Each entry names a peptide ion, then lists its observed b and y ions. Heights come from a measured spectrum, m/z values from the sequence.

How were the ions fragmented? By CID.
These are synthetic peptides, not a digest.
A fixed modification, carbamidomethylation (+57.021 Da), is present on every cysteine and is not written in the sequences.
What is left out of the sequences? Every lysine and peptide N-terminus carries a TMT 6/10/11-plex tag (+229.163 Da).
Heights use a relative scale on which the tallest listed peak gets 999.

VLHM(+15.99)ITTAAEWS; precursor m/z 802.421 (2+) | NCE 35
292.129	20	y2
421.172	20	y3
442.323	20	b2
470.778	30	b6++
492.209	10	y4
521.302	40	b7++
556.820	80	b8++
563.246	20	y5
579.382	20	b3
592.339	190	b9++
656.860	999	b10++
664.294	20	y6
726.417	30	b4
749.900	659	b11++
765.341	70	y7
839.501	60	b5
940.549	40	b6
1025.461	10	y9
1041.596	30	b7
1112.634	60	b8
1162.520	10	y10
1183.671	60	b9
1312.713	60	b10

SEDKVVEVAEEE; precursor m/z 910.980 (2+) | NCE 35
317.202	10	b1
446.245	50	b2
477.183	10	y4
558.837	300	b6++
561.272	310	b3
576.251	20	y5
623.358	799	b7++
630.848	30	y9++
672.892	589	b8++
688.361	30	y10++
705.294	30	y6
708.411	989	b9++
752.883	60	y11++
772.932	999	b10++
804.362	50	y7
837.454	979	b11++
918.530	20	b4
1017.598	80	b5
1116.667	100	b6
1245.709	90	b7
1260.688	180	y9
1344.777	60	b8
1375.715	40	y10
1415.815	30	b9
1504.758	10	y11
1544.857	10	b10

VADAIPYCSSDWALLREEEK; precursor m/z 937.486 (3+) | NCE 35
329.239	50	b1
376.276	60	y1
400.276	50	b2
505.318	60	y2
515.303	420	b3
516.798	90	y6++
573.340	10	y7++
586.340	270	b4
608.859	20	y8++
634.361	50	y3
699.424	360	b5
701.898	839	y9++
759.412	20	y10++
763.404	60	y4
796.477	10	b6
802.928	20	y11++
846.444	30	y12++
919.505	30	y5
959.540	20	b7
1007.991	30	y14++
1024.527	20	b16++
1032.589	20	y6
1056.517	999	y15++
1089.049	30	b17++
1113.059	110	y16++
1119.571	10	b8
1145.673	20	y7
1148.578	629	y17++
1153.570	90	b18++
1206.603	90	b9
1216.710	20	y8
1218.091	40	b19++
1241.610	220	y19++
1402.789	70	y9
1408.662	140	b11

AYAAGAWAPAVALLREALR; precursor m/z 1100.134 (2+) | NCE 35
359.240	131	y3
464.271	421	b2
488.283	92	y4
535.308	526	b3
604.877	39	y11++
606.345	460	b4
640.396	26	y12++
644.384	39	y5
663.366	565	b5
733.436	118	y13++
734.403	999	b6
757.468	39	y6
768.954	66	y14++
797.465	131	y15++
832.983	92	y16++
856.496	92	b15++
868.502	145	y17++
870.552	66	y7
920.483	880	b7
941.589	92	y8
950.034	197	y18++
956.536	289	b17++
991.520	986	b8
1013.078	394	b18++
1040.657	92	y9
1088.573	39	b9
1111.695	66	y10
1159.610	92	b10
1208.747	355	y11
1258.678	145	b11
1279.784	223	y12
1329.715	105	b12
1442.799	66	b13
1465.864	158	y13
1536.901	79	y14
1555.883	53	b14
1593.922	118	y15
1664.959	105	y16
1711.984	79	b15
1735.997	53	y17
1841.027	223	b16
1899.060	39	y18
1912.064	39	b17

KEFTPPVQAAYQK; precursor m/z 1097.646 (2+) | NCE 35
376.276	90	y1
504.334	80	y2
587.428	170	b1
615.856	20	y9++
629.384	20	b7++
667.398	150	y3
693.413	30	b8++
716.471	210	b2
728.932	80	b9++
738.435	140	y4
739.914	20	y11++
764.450	80	b10++
809.472	110	y5
845.982	20	b11++
863.539	250	b3
910.011	40	b12++
937.530	150	y6
964.587	639	b4
1036.599	30	y7
1061.640	50	b5
1133.652	90	y8
1230.704	999	y9
1257.761	90	b7
1331.752	150	y10
1385.819	100	b8
1456.856	80	b9
1478.820	150	y11
1527.894	90	b10
1607.863	100	y12
1690.957	60	b11
1819.015	70	b12

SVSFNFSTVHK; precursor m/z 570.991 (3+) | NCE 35
257.171	320	y2++
306.705	80	y3++
317.202	20	b1
357.229	70	y4++
376.276	559	y1
400.745	70	y5++
416.271	40	b2
474.279	80	y6++
503.303	80	b3
513.335	999	y2
531.301	100	y7++
604.835	40	y8++
612.403	230	y3
648.351	40	y9++
650.371	80	b4
668.348	150	b10++
713.451	250	y4
764.414	450	b5
800.483	80	y5
911.482	120	b6
947.551	10	y6
998.514	50	b7
1099.562	70	b8
1198.631	100	b9

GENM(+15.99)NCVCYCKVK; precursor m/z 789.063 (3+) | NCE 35
287.192	69	b1
376.276	827	y1
416.234	482	b2
416.805	172	y3++
475.344	414	y2
496.820	310	y4++
530.277	276	b3
578.352	517	y5++
658.367	792	y6++
677.313	103	b4
707.901	379	y7++
791.356	34	b5
832.602	276	y3
844.938	517	y9++
918.456	69	y10++
945.922	620	b11++
951.386	103	b6
975.477	551	y11++
992.633	379	y4
995.456	999	b12++
1039.998	69	y12++
1050.455	276	b7
1155.696	276	y5
1210.485	103	b8
1315.727	310	y6
1373.549	34	b9
1414.795	69	y7

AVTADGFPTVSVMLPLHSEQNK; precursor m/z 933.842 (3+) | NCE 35
301.207	20	b1
376.276	30	y1
400.276	40	b2
486.259	140	y6++
490.319	60	y2
501.323	30	b3
542.801	10	y7++
572.361	90	b4
591.327	320	y8++
618.377	100	y3
647.869	110	y9++
687.387	280	b5
713.390	50	y10++
744.409	140	b6
747.420	110	y4
762.924	20	y11++
806.440	60	y12++
834.452	360	y5
891.477	859	b7
906.498	10	y14++
955.024	50	y15++
971.511	170	y6
983.537	80	b17++
1027.053	90	b18++
1028.559	30	y16++
1057.069	160	y17++
1084.595	50	y7
1089.578	40	b9
1091.574	50	b19++
1114.583	30	y18++
1150.101	30	y19++
1155.604	40	b20++
1181.648	999	y8
1188.646	60	b10
1200.625	60	y20++
1212.625	40	b21++
1250.159	30	y21++
1275.678	30	b11
1294.732	120	y9
1374.747	20	b12
1425.772	70	y10
1505.787	70	b13
1524.841	10	y11
1611.873	30	y12
1618.871	120	b14
1829.008	20	b16

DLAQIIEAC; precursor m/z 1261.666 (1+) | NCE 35
458.281	60	b2
529.318	120	b3
657.377	460	b4
770.461	629	b5
883.545	639	b6
917.476	10	y8
1012.588	999	b7
1083.625	889	b8

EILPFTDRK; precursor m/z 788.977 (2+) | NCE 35
359.213	400	b1
374.729	30	y4++
376.276	400	y1
472.297	569	b2
496.790	90	y6++
532.377	779	y2
553.332	50	y7++
585.381	749	b3
601.343	60	b8++
609.874	170	y8++
647.404	50	y3
682.434	30	b4
748.451	120	y4
829.502	100	b5
895.520	50	y5
930.550	30	b6
992.573	999	y6
1045.577	769	b7
1105.657	330	y7
1201.678	240	b8
1218.741	270	y8

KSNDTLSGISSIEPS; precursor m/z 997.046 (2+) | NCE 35
587.428	10	b1
631.361	50	b8++
674.460	20	b2
687.903	70	b9++
731.419	80	b10++
774.935	100	b11++
831.477	100	b12++
895.999	999	b13++
903.530	70	b4
944.525	30	b14++
1117.662	20	b6
1204.694	20	b7
1374.799	40	b9
1661.947	10	b12
1790.990	20	b13

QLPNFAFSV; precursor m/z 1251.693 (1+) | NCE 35
358.229	120	b1
471.313	549	b2
568.366	20	b3
682.409	190	b4
781.388	280	y7
829.477	589	b5
894.472	230	y8
900.514	909	b6
1047.583	999	b7
1134.615	569	b8

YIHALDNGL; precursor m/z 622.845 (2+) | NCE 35
303.166	50	y3
357.710	749	b4++
393.234	150	b1
414.252	475	b5++
418.193	50	y4
471.766	575	b6++
506.318	549	b2
528.787	624	b7++
531.277	125	y5
557.298	999	b8++
602.314	125	y6
643.377	749	b3
714.414	624	b4
739.373	125	y7
827.498	575	b5
942.525	275	b6